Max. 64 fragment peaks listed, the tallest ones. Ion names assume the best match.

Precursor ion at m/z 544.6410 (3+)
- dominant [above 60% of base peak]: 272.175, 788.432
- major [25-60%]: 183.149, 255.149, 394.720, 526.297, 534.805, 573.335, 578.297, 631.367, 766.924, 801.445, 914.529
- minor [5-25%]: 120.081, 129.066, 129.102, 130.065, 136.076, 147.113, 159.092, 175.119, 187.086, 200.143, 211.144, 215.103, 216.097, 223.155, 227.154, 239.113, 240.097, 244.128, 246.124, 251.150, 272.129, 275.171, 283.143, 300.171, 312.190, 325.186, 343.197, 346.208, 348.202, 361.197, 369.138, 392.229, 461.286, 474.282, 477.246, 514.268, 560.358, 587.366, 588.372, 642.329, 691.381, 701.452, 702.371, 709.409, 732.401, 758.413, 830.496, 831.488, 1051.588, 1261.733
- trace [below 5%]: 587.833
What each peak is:
  631.367 y11++
  766.924 y14++
  526.297 y9++
  573.335 y5
  801.445 y7
  914.529 y8
  175.119 y1
  702.371 y6
  348.202 internal-PLH
  1051.588 y9
  461.286 internal-PLHL
  709.409 y13++
  560.358 internal-PLHLV
  758.413 y14-NH3++
  244.128 a3
  1261.733 y11
  215.103 b2
Assignment: VN(deam)GVPLHLVEPSTLR [99%]
Calculated monoisotopic mass: 1630.9043 Da | Mass error: -1.9 ppm | Cleavages seen: 9 of 14 | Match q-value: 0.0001 | Species: Nematostella vectensis

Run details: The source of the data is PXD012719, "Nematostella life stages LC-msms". Species: Nematostella vectensis. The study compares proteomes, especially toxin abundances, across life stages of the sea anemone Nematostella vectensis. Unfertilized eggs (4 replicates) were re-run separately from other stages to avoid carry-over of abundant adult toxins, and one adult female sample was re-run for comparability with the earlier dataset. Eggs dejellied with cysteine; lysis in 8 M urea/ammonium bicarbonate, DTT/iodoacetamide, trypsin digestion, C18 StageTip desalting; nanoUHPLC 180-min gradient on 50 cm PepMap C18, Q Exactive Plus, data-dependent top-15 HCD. Proteins were digested with trypsin. Spectra were acquired by HCD fragmentation.